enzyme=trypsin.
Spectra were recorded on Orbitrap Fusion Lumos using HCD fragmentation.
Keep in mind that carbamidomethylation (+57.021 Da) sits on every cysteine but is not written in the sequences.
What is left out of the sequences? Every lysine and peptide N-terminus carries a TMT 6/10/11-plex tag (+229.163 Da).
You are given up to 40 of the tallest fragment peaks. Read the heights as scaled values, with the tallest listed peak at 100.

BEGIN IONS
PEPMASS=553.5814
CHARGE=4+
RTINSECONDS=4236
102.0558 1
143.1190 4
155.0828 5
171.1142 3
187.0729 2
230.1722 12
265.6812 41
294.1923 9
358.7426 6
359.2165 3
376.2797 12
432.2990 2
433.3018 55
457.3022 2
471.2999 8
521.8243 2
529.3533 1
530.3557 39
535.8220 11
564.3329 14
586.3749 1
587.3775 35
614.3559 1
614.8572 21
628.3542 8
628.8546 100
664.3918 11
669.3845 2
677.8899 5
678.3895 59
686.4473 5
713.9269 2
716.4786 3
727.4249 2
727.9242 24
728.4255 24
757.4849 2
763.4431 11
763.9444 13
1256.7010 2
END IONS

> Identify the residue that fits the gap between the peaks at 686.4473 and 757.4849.
Observed difference: 71.0376. Matching residue: alanine (A). Residue mass: 71.0371.

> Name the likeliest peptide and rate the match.
EKPQEGEVVAVGPGK
Confidence in the match: very high
Runners-up: none found

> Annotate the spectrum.
102.0558 imm. E | 143.1190 int(VA-CO) | 155.0828 int(GP) | 171.1142 int(VA) | 187.0729 int(EG) | 230.1722 tag ion | 265.6812 y3++ | 294.1923 y4++ | 358.7426 b2++ | 359.2165 b1+ | 376.2797 y1+ | 433.3018 y2+ | 471.2999 b4++ | 530.3557 y3+ | 535.8220 b5++ | 564.3329 b6++ | 587.3775 y4+ | 628.8546 b7++ | 669.3845 b8-H2O++ | 678.3895 b8++ | 686.4473 y5+ | 716.4786 b2+ | 727.9242 b9++ | 728.4255 b9++ M+1 | 757.4849 y6+ | 763.4431 b10++ | 763.9444 b10++ M+1 | 1256.7010 b7+

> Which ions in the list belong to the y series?
y1, y2, y3, y4, y5 and y6.

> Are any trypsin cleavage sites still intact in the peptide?
Missed sites: 0.